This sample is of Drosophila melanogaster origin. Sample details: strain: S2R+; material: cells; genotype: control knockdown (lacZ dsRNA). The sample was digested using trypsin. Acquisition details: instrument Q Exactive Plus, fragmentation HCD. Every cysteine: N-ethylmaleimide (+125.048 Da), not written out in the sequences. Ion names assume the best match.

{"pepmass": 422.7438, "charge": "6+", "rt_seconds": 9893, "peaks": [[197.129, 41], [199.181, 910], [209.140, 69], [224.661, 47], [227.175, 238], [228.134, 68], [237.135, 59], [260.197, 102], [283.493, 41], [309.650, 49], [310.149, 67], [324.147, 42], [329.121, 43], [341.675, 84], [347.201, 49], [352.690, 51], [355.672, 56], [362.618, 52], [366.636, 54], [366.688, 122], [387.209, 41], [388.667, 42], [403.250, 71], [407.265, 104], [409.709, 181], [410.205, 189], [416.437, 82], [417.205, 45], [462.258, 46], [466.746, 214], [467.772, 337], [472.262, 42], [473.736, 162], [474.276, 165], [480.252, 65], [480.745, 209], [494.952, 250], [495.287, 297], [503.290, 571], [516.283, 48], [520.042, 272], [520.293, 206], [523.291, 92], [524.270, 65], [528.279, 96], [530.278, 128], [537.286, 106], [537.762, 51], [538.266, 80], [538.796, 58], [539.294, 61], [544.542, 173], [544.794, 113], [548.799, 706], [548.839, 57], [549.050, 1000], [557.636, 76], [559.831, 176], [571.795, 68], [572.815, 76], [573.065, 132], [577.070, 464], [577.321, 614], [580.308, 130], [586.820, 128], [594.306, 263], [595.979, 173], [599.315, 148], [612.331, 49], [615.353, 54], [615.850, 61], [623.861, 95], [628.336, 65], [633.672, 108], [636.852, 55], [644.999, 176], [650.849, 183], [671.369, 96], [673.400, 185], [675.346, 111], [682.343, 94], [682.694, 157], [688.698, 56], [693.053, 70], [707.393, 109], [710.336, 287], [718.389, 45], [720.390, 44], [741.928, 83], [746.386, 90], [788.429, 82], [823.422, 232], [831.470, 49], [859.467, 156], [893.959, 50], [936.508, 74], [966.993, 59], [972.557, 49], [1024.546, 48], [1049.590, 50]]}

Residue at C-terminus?
K, that is, lysine.

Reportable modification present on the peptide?
No modification to report.

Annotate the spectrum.
| m/z | ion |
|---|---|
| 199.181 | a2 |
| 227.175 | b2 |
| 260.197 | y2 |
| 403.250 | y6²⁺ |
| 407.265 | y3 |
| 467.772 | y7²⁺ |
| 494.952 | y12³⁺ |
| 495.287 | y12³⁺ iso1 |
| 503.290 | y8²⁺ |
| 528.279 | internal-ERLE |
| 559.831 | y9²⁺ |
| 615.353 | y10-NH3²⁺ |
| 615.850 | y10-NH3²⁺ iso1 |
| 623.861 | y10²⁺ |
| 673.400 | y11²⁺ |
| 693.053 | y17³⁺ |
| 707.393 | b12²⁺ |
| 741.928 | y12²⁺ |
| 1049.590 | b9 |

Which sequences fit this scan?
ILIDGRFPHHVQIAERLEFLK, probability 99%

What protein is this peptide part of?
Probable ubiquitin carboxyl-terminal hydrolase FAF (faf, P55824), residues 718 to 738.

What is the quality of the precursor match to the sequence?
The theoretical m/z is 422.7435, which gives an error of +0.7 ppm.

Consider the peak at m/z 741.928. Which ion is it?
m/z: 741.928 | Ion: y12²⁺ | Description: the last 12 residues (HVQIAERLEFLK), charge 2+